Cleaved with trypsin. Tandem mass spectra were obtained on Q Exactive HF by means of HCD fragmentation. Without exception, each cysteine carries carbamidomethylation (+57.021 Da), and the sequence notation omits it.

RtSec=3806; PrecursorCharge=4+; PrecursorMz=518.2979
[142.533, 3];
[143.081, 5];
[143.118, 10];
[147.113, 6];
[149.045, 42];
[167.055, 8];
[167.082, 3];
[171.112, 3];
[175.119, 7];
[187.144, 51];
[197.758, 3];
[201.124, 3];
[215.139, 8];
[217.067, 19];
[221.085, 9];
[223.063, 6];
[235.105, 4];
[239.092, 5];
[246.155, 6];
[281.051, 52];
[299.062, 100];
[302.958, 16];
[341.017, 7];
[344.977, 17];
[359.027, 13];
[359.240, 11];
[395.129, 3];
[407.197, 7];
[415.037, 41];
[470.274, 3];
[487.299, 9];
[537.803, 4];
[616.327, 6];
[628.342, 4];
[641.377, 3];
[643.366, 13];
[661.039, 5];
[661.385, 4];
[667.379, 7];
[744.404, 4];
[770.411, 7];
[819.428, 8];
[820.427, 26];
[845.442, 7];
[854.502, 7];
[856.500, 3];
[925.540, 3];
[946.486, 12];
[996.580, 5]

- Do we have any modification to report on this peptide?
  No reportable modification.

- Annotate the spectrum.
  [(143.081, "b2+"), (175.119, "y1+"), (246.155, "y2+"), (359.240, "y3+"), (470.274, "y4-NH3+"), (487.299, "y4+"), (537.803, "y9++"), (641.377, "b6+"), (643.366, "y16+++"), (744.404, "y6+"), (770.411, "b7+"), (845.442, "y7+"), (946.486, "y8+"), (996.580, "b9+")]

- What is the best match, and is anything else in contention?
  AATRLQELLKTTQEQLAR [0.99]